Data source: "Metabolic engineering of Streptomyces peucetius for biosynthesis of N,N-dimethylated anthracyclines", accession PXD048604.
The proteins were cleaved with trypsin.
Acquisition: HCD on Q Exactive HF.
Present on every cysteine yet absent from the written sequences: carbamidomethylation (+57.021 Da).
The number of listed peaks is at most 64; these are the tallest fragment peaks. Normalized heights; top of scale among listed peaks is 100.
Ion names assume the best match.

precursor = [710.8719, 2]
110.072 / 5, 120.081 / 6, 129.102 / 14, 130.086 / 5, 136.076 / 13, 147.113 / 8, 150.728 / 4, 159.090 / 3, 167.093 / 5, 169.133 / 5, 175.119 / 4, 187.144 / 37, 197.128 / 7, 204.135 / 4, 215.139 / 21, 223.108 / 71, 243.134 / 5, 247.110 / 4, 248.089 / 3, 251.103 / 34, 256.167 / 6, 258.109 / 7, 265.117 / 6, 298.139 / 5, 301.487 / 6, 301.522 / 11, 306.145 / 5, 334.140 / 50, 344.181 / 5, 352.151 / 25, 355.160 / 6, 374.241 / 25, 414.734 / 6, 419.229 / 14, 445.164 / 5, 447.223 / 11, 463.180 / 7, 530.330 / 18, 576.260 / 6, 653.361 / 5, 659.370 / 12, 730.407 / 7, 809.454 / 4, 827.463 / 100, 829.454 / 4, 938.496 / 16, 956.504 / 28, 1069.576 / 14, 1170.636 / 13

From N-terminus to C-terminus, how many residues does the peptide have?
Number of residues: 14.

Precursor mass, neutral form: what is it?
1419.729 Da, obtained as 2 × (m/z − 1.00728).

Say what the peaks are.
147.113: y1, 374.241: y4, 530.330: y6, 659.370: y7, 730.407: y8, 827.463: y9, 956.504: y10, 1069.576: y11, 1170.636: y12, 251.103: b2, 352.151: b3, 129.102: y1-H2O, 130.086: y1-NH3, 809.454: y9-H2O, 938.496: y10-H2O, 334.140: b3-H2O, 447.223: b4-H2O, 576.260: b5-H2O, 223.108: a2, 187.144: internal TI-CO, 197.128: internal TI-H2O, 215.139: internal TI, 243.134: internal IE, 247.110: internal YT-H2O, 258.109: internal AEG, 265.117: internal YT, 298.139: internal EPA, 344.181: internal TIE, 355.160: internal PAEG, 136.076: Y immonium

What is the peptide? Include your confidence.
SYTIEPAEGVGGLK (prob. 99%)

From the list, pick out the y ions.
y1, y4, y6, y7, y8, y9, y10, y11 and y12.

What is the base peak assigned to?
At m/z 827.463 the ion is y9, which denotes the last 9 residues (PAEGVGGLK), charge 1+.